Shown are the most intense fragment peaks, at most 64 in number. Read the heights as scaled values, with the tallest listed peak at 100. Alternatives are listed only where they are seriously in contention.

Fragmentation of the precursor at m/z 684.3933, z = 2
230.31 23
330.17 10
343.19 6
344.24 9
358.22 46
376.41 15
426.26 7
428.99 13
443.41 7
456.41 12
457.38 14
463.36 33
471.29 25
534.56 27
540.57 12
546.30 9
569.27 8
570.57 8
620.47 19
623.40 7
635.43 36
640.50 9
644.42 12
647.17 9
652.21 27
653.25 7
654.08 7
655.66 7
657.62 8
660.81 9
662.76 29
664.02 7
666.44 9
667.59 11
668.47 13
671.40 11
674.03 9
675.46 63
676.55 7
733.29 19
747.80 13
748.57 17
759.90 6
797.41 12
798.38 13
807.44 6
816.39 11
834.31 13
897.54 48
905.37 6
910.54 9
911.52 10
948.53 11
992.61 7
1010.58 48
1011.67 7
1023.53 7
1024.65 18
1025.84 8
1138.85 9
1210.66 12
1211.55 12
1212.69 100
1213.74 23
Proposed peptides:
#1 (tmt)-QLC(mmts)LTASK(tmt): 99%
Modified residues: a TMT 6/10/11-plex tag on the N-terminus, methylthio (MMTS) blocking on C3 and a TMT 6/10/11-plex tag on K8; Formula: C53[13C]8H108N12[15N]2O16S2; Calculated mass: 1366.7718 Da; Precursor mass error: +0.2 ppm; Intensity explained: 43%; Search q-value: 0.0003; From protein: Pre-mRNA-splicing factor CWC22 homolog (CWC22, Q9HCG8); Order taken from the database: none
Fragment ions:
y1	376.41
y2	463.36
y3	534.56
y4	635.43
y5	748.57
y6	897.54
y7	1010.58
b1	358.22
b2	471.29
b3	620.47
b4	733.29
b5	834.31
b6	905.37
b5-H2O	816.39
a1	330.17
a2	443.41
parent-H2O²⁺	675.46
y7+i	1011.67

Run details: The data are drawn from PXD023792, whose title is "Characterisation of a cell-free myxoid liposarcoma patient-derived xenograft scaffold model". The sample originates from Homo sapiens. Sample details: material: decellularised tumour scaffold; clinical group: myxoid liposarcoma. The protein sample was treated with trypsin for digestion. Fragmentation by CID; spectra measured on Orbitrap Fusion. Fragments were measured at unit resolution, so match them within 0.5 m/z.